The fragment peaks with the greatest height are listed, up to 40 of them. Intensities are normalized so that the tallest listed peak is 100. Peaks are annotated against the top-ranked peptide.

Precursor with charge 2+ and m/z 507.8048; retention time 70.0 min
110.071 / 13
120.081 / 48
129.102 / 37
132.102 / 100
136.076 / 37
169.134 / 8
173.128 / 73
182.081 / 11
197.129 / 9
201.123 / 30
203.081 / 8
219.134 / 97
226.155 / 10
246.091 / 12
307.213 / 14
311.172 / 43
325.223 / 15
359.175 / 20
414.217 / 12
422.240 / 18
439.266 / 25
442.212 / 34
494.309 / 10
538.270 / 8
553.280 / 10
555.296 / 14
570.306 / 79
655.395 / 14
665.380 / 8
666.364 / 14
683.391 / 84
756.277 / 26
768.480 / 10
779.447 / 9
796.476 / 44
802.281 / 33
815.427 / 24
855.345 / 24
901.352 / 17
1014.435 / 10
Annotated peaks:
ion	m/z
y1	132.102
y2	219.134
b2	226.155
b3	325.223
b4	439.266
b5	570.306
b6	683.391
b7	796.476
y2-H2O	201.123
b3-H2O	307.213
b4-NH3	422.240
b5-NH3	553.280
b6-H2O	665.380
b6-NH3	666.364
b7-NH3	779.447
a6	655.395
a7	768.480
internal-PV-CO	169.134
internal-PV	197.129
internal-NM	246.091
internal-PVN	311.172
internal-NML	359.175
internal-PVNM	442.212
internal-PVNML	555.296
Peptide: KPVNMLLSI (high, 99%)
Molecular formula: C46H83N11O12S
Monoisotopic mass: 1013.5943 Da
Share of listed intensity explained: 65%
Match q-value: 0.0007
Precursor neutral mass: 1013.595 Da
Order not shown by the fragments: K1-P2

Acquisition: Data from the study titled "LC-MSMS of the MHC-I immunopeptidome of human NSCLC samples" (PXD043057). Sample species: Homo sapiens. Sample conditions: material: lung tumor tissue; clinical group: non-small cell lung carcinoma; extract: MHC class I immunoprecipitation (W6/32), eluted peptides. No enzymatic digestion preceded the measurement of these peptides. The data come from orbitrap.